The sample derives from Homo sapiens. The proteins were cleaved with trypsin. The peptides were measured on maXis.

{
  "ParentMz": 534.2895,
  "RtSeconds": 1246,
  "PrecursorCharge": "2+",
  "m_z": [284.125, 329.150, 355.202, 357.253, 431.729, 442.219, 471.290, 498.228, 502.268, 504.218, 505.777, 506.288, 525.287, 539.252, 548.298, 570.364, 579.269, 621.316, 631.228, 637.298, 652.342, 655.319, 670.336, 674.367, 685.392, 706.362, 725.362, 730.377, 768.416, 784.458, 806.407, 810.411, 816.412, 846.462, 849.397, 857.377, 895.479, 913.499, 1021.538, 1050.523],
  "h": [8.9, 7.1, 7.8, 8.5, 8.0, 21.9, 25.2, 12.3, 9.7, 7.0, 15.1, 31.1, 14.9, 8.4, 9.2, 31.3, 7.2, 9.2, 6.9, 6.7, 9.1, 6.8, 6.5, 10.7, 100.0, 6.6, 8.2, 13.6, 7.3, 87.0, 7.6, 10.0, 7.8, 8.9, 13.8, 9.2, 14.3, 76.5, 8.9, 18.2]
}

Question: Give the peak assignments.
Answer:
357.253: y3
471.290: y4
570.364: y5
685.392: y6
784.458: y7
913.499: y8
505.777: y9^2
284.125: b3
498.228: b5
895.479: y8-H2O
579.269: b6-H2O
806.407: b8-H2O
525.287: p-H2O^2

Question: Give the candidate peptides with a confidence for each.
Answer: GPEVDVNLPK
Confidence: 99%

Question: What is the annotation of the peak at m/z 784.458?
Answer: Ion: y7. m/z: 784.458. Corresponds to the last 7 residues (VDVNLPK), charge 1+.

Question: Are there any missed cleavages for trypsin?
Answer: None.

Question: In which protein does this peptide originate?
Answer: Neuroblast differentiation-associated protein AHNAK (AHNAK, Q09666), residues 766 to 775.

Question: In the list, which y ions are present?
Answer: y3, y4, y5, y6, y7, y8 and y9.